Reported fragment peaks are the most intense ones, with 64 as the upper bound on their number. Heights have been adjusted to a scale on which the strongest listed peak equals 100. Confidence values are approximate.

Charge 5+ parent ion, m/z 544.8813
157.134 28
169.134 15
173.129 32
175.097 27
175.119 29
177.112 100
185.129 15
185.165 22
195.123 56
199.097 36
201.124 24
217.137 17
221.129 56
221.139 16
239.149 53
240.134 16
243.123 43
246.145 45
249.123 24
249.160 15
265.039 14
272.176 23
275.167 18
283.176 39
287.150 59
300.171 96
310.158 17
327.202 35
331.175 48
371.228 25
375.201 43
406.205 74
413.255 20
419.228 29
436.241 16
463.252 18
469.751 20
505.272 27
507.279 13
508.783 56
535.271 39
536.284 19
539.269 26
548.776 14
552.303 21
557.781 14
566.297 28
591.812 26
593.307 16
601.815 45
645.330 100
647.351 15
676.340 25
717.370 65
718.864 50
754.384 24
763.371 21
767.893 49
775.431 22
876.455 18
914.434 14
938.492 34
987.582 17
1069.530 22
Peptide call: FEGHTKDVLSVAFSADNRQIVSGSR (probable, 90%)
Modified residues: none | Formula: C117H186N36O39 | Error: +0.9 ppm | Source protein: Small ribosomal subunit protein RACK1 (Rack1, O18640) | Protein positions: 102-126 | Stretches of unproven order: F1-V8, L9-S10, N17-I20, S22-S24
Fragment matches:
175.119 y1
406.205 y4
505.272 y5
508.783 y9(2+)
566.297 y10(2+)
601.815 y11(2+)
645.330 y12(2+)
718.864 y13(2+)
754.384 y14(2+)
536.284 y15(3+)
914.434 b8
557.781 b10(2+)
593.307 y11-NH3(2+)
548.776 b10-H2O(2+)
249.123 a2
371.228 int(LSVA)

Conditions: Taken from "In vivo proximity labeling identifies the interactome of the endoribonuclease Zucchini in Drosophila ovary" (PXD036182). Taxonomy: Drosophila melanogaster. Recorded for this sample: material: ovary; genotype: transgenic Zucchini-TurboID; treatment: bait: Zucchini-TurboID; extract: streptavidin-enriched biotinylated peptides. Proteins were subjected to digestion with trypsin. Instrument used: Orbitrap Eclipse. Fragmentation used: HCD.